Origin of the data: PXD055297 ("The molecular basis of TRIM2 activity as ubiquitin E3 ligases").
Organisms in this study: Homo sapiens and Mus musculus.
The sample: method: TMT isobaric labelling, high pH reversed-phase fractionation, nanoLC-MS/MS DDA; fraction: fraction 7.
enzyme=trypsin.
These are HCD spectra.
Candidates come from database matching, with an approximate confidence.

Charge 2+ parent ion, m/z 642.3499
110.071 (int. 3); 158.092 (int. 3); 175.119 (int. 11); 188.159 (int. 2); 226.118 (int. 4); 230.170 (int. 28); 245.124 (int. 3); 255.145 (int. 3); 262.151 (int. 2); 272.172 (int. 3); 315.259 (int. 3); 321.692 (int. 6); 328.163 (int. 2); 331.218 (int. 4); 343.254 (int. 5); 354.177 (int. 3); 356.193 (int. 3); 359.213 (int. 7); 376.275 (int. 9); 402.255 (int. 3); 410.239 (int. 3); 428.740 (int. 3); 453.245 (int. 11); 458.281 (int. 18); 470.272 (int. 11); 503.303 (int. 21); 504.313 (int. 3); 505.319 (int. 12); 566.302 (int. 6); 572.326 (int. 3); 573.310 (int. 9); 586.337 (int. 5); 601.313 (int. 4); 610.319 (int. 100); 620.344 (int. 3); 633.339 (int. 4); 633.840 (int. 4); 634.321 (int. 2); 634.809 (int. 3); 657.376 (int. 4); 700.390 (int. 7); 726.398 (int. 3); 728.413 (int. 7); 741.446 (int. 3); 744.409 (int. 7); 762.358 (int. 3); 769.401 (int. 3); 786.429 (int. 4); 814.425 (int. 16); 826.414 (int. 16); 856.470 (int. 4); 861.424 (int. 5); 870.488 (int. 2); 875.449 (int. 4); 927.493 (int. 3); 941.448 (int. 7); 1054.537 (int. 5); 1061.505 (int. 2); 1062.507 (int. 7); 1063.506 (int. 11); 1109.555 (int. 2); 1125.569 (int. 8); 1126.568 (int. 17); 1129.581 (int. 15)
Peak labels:
230.17	whole tag
458.28	b2
814.43	b6
826.41	y8
453.25	y4-NH3
470.27	y4
175.12	y1
700.39	b5
941.45	y9
566.30	y5-H2O
343.25	b1
633.84	precursor-NH3 2+
633.34	precursor-H2O 2+
786.43	a6
315.26	a1
158.09	y1-NH3
572.33	b4
769.40	y7
356.19	y3-NH3
Suggested sequence: (+229.16)-LDGGQNPPTR
Reliability: 0.98
Other possibilities: none in contention
Calculated monoisotopic mass: 1282.6833 Da; Error: +1.6 ppm; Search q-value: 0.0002
Likely co-fragmented peptide: (+229.16)-TATPQQAQEVHEK(+229.16), charge 3, m/z 642.35; its peaks: y1 376.28, b2 402.26, b3 503.30, y2 505.32, b5 728.41, y4 741.45, b6 856.47, y5 870.49